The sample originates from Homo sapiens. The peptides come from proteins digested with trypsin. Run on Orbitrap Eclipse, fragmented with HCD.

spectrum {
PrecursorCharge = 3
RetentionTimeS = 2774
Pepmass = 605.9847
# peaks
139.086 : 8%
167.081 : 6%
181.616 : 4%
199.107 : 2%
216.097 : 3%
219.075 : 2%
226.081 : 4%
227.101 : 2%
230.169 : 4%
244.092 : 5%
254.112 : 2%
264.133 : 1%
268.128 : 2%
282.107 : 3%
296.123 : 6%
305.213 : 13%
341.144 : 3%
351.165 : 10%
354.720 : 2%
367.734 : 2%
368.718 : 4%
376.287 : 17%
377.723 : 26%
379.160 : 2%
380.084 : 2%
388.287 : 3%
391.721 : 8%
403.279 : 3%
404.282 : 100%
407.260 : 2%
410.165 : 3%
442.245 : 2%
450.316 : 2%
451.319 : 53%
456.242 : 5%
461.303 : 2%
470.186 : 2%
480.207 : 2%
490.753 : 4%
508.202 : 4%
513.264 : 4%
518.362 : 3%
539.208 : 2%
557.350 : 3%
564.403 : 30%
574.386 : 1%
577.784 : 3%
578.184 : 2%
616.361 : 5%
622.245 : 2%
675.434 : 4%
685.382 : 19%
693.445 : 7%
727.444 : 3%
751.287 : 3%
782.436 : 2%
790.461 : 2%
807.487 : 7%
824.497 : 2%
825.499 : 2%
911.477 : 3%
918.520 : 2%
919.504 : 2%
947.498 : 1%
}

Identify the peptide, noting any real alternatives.
[+304.2071]-VPDS[+79.9663]PENELK[+304.2071]
Assignment confidence: almost certain

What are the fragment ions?
199.107 [internal PE-CO] | 216.097 [internal EN-CO] | 226.081 [internal EN-H2O] | 227.101 [internal PE] | 244.092 [internal EN] | 305.213 [cleaved tag] | 341.144 [internal PEN] | 376.287 [a1] | 380.084 [internal PDS[+79.9663]] | 404.282 [b1] | 451.319 [y1] | 470.186 [internal PENE] | 564.403 [y2] | 616.361 [b3] | 675.434 [y3-H2O] | 685.382 [b4-H3PO4] | 693.445 [y3] | 782.436 [b5-H3PO4] | 790.461 [y4-NH3] | 807.487 [y4] | 911.477 [b6-H3PO4] | 918.520 [y5-H2O] | 919.504 [y5-NH3]

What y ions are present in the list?
y1, y2, y3 and y4.

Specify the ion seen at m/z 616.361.
Identity of m/z 616.361: b3 - the first 3 residues (VPD), charge 1+.